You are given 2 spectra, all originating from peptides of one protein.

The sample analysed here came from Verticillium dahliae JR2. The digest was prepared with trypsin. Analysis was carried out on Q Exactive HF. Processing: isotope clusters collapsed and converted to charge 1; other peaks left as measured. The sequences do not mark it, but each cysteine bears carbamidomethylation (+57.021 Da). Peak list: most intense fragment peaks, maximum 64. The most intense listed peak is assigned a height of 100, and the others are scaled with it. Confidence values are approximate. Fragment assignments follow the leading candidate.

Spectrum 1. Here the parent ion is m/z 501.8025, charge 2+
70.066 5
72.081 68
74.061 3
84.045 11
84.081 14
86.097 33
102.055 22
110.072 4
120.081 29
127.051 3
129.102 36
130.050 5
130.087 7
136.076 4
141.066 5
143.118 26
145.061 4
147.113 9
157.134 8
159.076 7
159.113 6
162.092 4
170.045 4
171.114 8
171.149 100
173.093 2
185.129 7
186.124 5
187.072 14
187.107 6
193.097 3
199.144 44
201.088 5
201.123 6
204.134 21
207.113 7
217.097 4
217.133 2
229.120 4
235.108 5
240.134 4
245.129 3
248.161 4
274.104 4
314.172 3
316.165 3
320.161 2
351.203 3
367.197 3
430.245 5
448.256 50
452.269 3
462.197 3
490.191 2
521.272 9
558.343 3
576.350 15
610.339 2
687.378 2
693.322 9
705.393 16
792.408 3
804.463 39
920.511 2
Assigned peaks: 147.113 y1+ +K, 204.134 y2+ +G, 351.203 y3+ +F, 448.256 y4+ +P, 576.350 y5+ +K, 705.393 y6+ +E, 804.463 y7+ +V, 452.269 y8++ +V, 199.144 b2+ +VV, 129.102 y1-H2O+, 130.087 y1-NH3+, 186.124 y2-H2O+, 187.107 y2-NH3+, 430.245 y4-H2O+, 687.378 y6-H2O+, 171.149 a2+, 201.123 internal VE-CO, 217.133 internal PF-CO, 229.120 internal VE, 245.129 internal PF, 70.066 imm(P), 72.081 imm(V), 84.045 imm(E-H2O), 84.081 imm(K-NH3), 102.055 imm(E), 120.081 imm(F)
Peptide call: VVVEKPFGK (firm, 99%)

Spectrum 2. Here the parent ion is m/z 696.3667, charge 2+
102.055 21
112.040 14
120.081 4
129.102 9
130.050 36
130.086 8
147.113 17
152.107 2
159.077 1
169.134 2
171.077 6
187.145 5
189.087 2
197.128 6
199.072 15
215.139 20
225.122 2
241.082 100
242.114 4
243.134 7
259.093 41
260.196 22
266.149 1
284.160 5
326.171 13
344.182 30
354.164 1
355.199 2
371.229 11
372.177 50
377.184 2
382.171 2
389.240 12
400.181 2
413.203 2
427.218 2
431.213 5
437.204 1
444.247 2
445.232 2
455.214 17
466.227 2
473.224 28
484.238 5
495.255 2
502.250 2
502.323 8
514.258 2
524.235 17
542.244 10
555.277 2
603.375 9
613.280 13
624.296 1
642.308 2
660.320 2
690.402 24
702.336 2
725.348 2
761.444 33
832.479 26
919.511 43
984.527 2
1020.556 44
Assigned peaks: 147.113 y1+ +K, 260.196 y2+ +L, 389.240 y3+ +E, 502.323 y4+ +L, 603.375 y5+ +T, 690.402 y6+ +S, 761.444 y7+ +A, 832.479 y8+ +A, 919.511 y9+ +S, 1020.556 y10+ +T, 130.050 b1+ +(+42.01)-S, 259.093 b2+ +E, 372.177 b3+ +L, 473.224 b4+ +T, 702.336 b7+ +SAA, 129.102 y1-H2O+, 130.086 y1-NH3+, 371.229 y3-H2O+, 241.082 b2-H2O+, 354.164 b3-H2O+, 455.214 b4-H2O+, 542.244 b5-H2O+, 613.280 b6-H2O+, 102.055 a1+, 344.182 a3+, 445.232 a4+, 159.077 internal SA, 171.077 internal TS-H2O, 187.145 internal LT-CO, 189.087 internal TS, 197.128 internal LT-H2O, 215.139 internal LT, 225.122 internal EL-H2O, 243.134 internal EL, 431.213 internal ELTS
Peptide call: (+42.01)-SELTSAASTLELK (firm, 99%)

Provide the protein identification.
Glucose-6-phosphate 1-dehydrogenase (BJF96_g4706, A0A2J8CK83).

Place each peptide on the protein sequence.
SELTSAASTLELK (2-14), VVVEKPFGK (154-162).

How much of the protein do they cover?
Sequence coverage is 4% (22 of 506 residues).